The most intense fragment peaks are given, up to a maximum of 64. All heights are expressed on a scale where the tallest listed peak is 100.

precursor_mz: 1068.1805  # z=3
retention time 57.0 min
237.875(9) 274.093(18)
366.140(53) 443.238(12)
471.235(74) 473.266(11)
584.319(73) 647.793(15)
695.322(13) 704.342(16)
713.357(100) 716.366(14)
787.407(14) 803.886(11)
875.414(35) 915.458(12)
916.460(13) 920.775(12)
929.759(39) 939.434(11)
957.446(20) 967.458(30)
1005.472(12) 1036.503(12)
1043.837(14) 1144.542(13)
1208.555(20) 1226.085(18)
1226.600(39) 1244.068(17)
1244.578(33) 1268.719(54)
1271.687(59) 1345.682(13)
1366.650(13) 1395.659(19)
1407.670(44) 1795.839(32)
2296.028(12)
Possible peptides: {"SFVHLEPMSHELPC[Carbamidomethyl]GHTQTVQAHYILNG": "90%"}
Mods: carbamidomethylation on C14
Elemental formula: C141H212N40O42S2
Share of listed intensity explained: 55%
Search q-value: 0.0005
Taxon: Homo sapiens
Observed mass: 3201.520 Da
Specificity: one end was not made by the enzyme
Matched peaks:
713.357 → b6+
471.235 → b4+
584.319 → b5+
1407.670 → b12+
1226.600 → y11-NH3+
1244.578 → b22++ 13C
1795.839 → y16+
1208.555 → b21++
1244.068 → b22++
704.342 → b12++
647.793 → b11++
716.366 → y6+
787.407 → y7+
1366.650 → y24++
916.460 → y8+ 13C
1144.542 → b20++
695.322 → b12-H2O++
915.458 → y8+
443.238 → a4+

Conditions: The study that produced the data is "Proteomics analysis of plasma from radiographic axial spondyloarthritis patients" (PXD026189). Sample organism: Homo sapiens. Sample conditions: material: depleted plasma; treatment: adalimumab; clinical group: axial spondyloarthritis, non-responder. Enzyme: trypsin. MS/MS acquired on Q Exactive HF.